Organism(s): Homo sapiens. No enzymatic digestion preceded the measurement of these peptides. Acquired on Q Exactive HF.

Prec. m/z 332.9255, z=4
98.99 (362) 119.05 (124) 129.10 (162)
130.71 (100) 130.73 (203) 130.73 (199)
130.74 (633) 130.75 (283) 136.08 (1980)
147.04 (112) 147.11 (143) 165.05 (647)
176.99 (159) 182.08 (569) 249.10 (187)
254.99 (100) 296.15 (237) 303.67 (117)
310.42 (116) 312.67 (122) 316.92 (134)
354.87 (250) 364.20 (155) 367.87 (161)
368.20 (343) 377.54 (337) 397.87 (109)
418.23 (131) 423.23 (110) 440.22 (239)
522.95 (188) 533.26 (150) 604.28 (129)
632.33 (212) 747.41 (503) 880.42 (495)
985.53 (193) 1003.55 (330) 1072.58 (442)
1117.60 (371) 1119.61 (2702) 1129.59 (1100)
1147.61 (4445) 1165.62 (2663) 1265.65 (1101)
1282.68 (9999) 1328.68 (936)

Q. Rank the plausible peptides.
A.
1) RRYDRKQSGY	confident

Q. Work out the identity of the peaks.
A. {"y(1)": 182.08, "b(4)^2+": 296.15, "b(5)": 747.41, "b(7)": 1003.55, "b(8)^3+": 364.20, "b(9)": 1147.61, "b(8)-H2O": 1072.58, "b(9)-H2O": 1129.59, "a(9)": 1119.61, "prec": 1328.68, "Y immonium": 136.08}